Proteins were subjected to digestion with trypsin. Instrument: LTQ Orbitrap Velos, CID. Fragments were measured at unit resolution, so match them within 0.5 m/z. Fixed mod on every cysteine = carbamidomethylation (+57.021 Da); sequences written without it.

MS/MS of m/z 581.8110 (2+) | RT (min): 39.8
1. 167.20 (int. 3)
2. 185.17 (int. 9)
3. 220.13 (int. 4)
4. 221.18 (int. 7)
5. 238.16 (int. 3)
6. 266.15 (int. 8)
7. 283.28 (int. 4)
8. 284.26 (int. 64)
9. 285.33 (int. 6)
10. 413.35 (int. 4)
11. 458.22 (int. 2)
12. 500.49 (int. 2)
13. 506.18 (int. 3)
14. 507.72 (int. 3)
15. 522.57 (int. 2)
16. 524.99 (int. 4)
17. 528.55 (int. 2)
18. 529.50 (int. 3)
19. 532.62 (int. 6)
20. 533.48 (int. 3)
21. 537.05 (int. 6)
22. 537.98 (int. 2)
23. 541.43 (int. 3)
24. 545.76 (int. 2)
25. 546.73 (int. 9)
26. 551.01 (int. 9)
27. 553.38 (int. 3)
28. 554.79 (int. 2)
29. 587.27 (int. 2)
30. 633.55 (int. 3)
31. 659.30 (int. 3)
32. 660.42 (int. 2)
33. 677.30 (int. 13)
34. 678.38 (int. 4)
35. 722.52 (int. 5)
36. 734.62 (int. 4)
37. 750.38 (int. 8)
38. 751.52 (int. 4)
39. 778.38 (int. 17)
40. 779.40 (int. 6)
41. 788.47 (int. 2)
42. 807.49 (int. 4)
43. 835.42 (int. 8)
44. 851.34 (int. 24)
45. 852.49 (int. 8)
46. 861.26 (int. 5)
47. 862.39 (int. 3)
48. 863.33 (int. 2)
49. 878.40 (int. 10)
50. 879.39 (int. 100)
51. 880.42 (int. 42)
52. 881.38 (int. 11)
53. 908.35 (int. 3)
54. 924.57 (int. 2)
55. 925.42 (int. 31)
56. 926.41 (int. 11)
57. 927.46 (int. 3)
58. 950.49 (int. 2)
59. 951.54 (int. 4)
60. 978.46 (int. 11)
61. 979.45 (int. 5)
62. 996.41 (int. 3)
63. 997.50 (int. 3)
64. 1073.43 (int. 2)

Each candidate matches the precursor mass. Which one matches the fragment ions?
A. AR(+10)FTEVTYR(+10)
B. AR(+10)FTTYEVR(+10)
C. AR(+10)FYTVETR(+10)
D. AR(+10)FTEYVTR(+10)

The answer is B, AR(+10)FTTYEVR(+10).

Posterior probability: 99%
Labelled peaks: y1 185.17 | b2-H2O 220.13 | b2-NH3 221.18 | b2 238.16 | y2-H2O 266.15 | y2 284.26 | y3 413.35 | a4 458.22 | y8(2+) 546.73 | b5 587.27 | y5-H2O 659.30 | y5 677.30 | y5+i 678.38 | b6 750.38 | b6+i 751.52 | y6 778.38 | y6+i 779.40 | a7 851.34 | b7 879.39 | b7+i 880.42 | y7 925.42 | y7+i 926.41 | a8 950.49 | b8 978.46 | b8+i 979.45